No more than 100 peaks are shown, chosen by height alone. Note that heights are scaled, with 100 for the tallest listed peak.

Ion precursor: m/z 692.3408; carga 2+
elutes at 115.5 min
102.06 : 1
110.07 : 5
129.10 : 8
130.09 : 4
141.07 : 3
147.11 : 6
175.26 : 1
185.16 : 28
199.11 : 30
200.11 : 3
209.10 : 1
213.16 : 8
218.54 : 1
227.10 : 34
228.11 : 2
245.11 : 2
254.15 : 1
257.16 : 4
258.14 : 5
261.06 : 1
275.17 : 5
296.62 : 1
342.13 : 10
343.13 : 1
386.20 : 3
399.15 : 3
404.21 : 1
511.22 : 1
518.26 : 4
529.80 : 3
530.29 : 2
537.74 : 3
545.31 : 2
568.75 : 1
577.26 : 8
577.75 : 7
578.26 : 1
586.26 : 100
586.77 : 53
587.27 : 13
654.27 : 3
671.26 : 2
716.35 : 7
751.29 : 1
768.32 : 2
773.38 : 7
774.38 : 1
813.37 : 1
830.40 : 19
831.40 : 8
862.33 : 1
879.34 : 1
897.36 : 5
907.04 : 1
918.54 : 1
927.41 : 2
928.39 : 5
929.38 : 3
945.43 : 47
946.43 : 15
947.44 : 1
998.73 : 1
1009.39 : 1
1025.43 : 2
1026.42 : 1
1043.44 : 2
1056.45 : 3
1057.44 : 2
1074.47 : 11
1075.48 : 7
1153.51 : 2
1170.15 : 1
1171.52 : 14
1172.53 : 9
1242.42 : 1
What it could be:
1. LVPEN(deam)GGPTNEQK [99%]
PTMs: deamidation on N5
Mass error: -0.5 ppm
Share of listed intensity explained: 90%
Cleavages seen: 10 of 12
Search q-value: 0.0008
Source protein: Probable tautomerase HP_0924 (HP_0924, O25581)
Position in protein: 8-20
Protein's organism: Helicobacter pylori
Neutral mass: 1382.667 Da
Residues whose order the peaks leave open: L1-V2, P8-T9
What each peak is:
147.11,y1
275.17,y2
404.21,y3
518.26,y4
716.35,y6
773.38,y7
830.40,y8
945.43,y9
1074.47,y10
537.74,y10++
1171.52,y11
586.26,y11++
213.16,b2
129.10,y1-H2O
130.09,y1-NH3
257.16,y2-H2O
258.14,y2-NH3
386.20,y3-H2O
813.37,y8-NH3
927.41,y9-H2O
928.39,y9-NH3
1056.45,y10-H2O
1153.51,y11-H2O
577.26,y11-H2O++
577.75,y11-NH3++
185.16,a2
199.11,PT internal
227.10,PE internal
342.13,PEN(deam) internal
399.15,PEN(deam)G internal
102.06,immonium E
200.11,PT internal M+1
228.11,PE internal M+1
343.13,PEN(deam) internal M+1
578.26,y11-NH3++ M+1
586.77,y11++ M+1
587.27,y11++ M+2
831.40,y8 M+1
946.43,y9 M+1
947.44,y9 M+2
1075.48,y10 M+1
1172.53,y11 M+1

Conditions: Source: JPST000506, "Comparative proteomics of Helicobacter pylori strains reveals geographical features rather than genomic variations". Sample conditions: organism: Helicobacter pylori. The peptides result from digestion with trypsin.